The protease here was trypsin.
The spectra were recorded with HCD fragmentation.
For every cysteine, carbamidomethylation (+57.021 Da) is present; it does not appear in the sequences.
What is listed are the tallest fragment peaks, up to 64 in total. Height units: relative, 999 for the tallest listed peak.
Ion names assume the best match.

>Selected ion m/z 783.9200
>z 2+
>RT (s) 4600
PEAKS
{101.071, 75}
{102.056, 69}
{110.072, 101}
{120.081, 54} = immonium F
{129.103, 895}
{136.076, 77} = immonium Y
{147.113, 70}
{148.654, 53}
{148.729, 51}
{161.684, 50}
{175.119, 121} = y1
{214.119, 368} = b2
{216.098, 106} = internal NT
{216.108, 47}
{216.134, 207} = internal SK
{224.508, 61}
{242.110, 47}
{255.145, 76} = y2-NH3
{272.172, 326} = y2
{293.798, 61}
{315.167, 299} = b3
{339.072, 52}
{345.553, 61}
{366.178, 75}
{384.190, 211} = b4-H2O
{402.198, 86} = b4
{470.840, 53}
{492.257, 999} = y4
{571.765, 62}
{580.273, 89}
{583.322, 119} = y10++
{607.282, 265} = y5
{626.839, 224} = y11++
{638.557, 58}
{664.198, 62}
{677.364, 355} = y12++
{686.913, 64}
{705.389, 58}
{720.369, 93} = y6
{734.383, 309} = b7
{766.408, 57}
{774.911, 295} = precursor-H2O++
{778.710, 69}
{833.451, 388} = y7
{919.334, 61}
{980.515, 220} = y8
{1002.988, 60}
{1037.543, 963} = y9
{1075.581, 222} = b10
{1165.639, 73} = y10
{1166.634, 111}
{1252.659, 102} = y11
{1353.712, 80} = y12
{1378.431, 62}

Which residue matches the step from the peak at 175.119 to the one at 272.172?
A residue mass of 97.053, that of proline (P), matches the observed gap of 97.053.

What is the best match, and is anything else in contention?
VNTSKGFLIDGYPR
Posterior probability: 99%
Also possible: n/a

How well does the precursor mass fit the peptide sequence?
Calc. m/z 783.9174, error +3.4 ppm.

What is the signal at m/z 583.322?
Ion y10++ is the peak at m/z 583.322: the last 10 residues (KGFLIDGYPR), charge 2+.

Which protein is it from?
Adenylate kinase isoenzyme 1 (AK1, P00568), residues 84 to 97.